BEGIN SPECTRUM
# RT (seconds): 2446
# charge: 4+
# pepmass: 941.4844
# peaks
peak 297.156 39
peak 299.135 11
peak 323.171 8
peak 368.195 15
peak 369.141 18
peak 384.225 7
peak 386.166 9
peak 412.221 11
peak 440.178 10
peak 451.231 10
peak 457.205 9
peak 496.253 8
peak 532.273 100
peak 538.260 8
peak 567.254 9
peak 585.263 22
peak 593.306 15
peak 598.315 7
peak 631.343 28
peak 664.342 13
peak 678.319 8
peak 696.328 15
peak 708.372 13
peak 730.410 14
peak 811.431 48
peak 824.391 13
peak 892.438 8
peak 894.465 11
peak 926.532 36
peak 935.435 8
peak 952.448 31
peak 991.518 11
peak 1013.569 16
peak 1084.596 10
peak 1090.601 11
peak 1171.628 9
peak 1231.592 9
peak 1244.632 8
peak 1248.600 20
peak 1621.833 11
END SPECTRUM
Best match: QEQAQPAAQPAQPAQPSNIVSPPQQSASPVVVPSNSK
ID confidence: 90%
Formula: C161H260N48O56 | Monoisotopic mass: 3761.8973 Da | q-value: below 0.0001
Explained peaks: 297.16 is AQP internal | 299.14 is PSN internal | 323.17 is PPQ internal | 368.20 is AQPA internal | 369.14 is b3-NH3 | 386.17 is b3 | 412.22 is PSNI internal | 440.18 is b4-NH3 | 451.23 is PPQQ internal | 457.21 is b4 | 532.27 is y5 | 538.26 is PPQQS internal | 567.25 is b5-H2O | 585.26 is b5 | 593.31 is PAQPAQ internal | 631.34 is y6 | 730.41 is y7 | 811.43 is y16++ | 824.39 is b8 | 926.53 is y9 | 952.45 is b9 | 1013.57 is y10 | 1084.60 is y11 | 1171.63 is y12 | 1248.60 is b12

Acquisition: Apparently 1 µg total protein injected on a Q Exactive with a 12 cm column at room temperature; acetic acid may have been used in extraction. Proteolytic enzyme: trypsin. Peptide fragmentation: HCD.